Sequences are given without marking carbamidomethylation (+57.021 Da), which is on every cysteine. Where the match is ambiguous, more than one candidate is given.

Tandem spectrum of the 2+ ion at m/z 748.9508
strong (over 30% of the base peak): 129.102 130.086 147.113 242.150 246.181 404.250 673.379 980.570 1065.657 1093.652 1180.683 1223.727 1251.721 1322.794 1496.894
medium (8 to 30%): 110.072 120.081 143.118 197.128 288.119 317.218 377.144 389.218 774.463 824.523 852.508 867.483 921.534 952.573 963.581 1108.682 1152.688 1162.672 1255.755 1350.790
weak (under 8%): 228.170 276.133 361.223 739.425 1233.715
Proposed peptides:
1. GALFQRPPLISAVK, 0.99
Calculated monoisotopic mass: 1495.8875 Da; Mass error: -0.3 ppm; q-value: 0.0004; Residues the ladder does not order: G1-L3, Q5-R6
Annotated peaks: [(120.081, "Imm-F"), (129.102, "y1-H2O"), (130.086, "y1-NH3"), (147.113, "y1"), (228.170, "y2-H2O"), (242.150, "b3"), (246.181, "y2"), (276.133, "int FQ"), (317.218, "y3"), (361.223, "a4"), (389.218, "b4"), (404.250, "y4"), (673.379, "b6"), (824.523, "y8"), (867.483, "b8"), (952.573, "a9"), (980.570, "b9"), (1065.657, "a10"), (1093.652, "b10"), (1108.682, "y10"), (1152.688, "a11"), (1162.672, "b11-H2O"), (1180.683, "b11"), (1223.727, "a12"), (1233.715, "b12-H2O"), (1251.721, "b12"), (1255.755, "y11"), (1322.794, "a13"), (1350.790, "b13"), (1496.894, "prec")]

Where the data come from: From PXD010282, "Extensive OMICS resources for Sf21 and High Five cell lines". The study covers Spodoptera frugiperda and Trichoplusia ni. Experimental condition: strain: Sf21; material: cells; extract: tryptic peptides, high pH reversed-phase prefractionated; method: MaxQuant Andromeda peak list, HCD FTMS. Proteins were cut into peptides with trypsin. Processing: isotope clusters collapsed and converted to charge 1; other peaks left as measured.